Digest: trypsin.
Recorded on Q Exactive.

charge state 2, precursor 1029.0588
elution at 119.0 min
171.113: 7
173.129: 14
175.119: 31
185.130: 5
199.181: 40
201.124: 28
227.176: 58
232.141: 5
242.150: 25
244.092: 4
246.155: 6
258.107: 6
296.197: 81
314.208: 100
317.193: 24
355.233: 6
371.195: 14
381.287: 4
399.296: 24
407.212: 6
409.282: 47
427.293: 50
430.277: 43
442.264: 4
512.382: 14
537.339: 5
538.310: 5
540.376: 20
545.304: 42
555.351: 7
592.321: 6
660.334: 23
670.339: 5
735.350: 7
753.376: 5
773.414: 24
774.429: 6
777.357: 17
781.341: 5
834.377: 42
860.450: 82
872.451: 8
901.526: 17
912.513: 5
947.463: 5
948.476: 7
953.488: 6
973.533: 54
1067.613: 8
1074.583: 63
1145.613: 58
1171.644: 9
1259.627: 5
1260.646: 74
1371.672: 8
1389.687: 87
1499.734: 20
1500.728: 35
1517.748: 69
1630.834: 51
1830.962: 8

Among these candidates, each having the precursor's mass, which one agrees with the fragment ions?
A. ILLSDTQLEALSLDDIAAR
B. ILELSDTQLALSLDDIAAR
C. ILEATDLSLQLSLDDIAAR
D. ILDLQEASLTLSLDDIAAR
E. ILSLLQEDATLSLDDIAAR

It's E: ILSLLQEDATLSLDDIAAR. For the b and y ions, the match counts are 13 for A, 11 for B, 12 for C, 12 for D and 22 for E.

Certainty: 0.99
Assignments: 175.119 y1 | 246.155 y2 | 317.193 y3 | 430.277 y4 | 545.304 y5 | 660.334 y6 | 773.414 y7 | 860.450 y8 | 973.533 y9 | 1074.583 y10 | 1145.613 y11 | 1260.646 y12 | 1389.687 y13 | 1517.748 y14 | 1630.834 y15 | 872.451 y16 2+ | 1830.962 y17 | 227.176 b2 | 314.208 b3 | 427.293 b4 | 540.376 b5 | 912.513 b8 | 1371.672 y13-H2O | 1499.734 y14-H2O | 1500.728 y14-NH3 | 296.197 b3-H2O | 409.282 b4-H2O | 199.181 a2 | 399.296 a4 | 512.382 a5 | 173.129 LS-CO internal | 185.130 IA internal | 201.124 LS internal | 242.150 LQ internal | 258.107 QE internal | 355.233 LLQ internal | 371.195 LQE internal | 442.264 SLLQ internal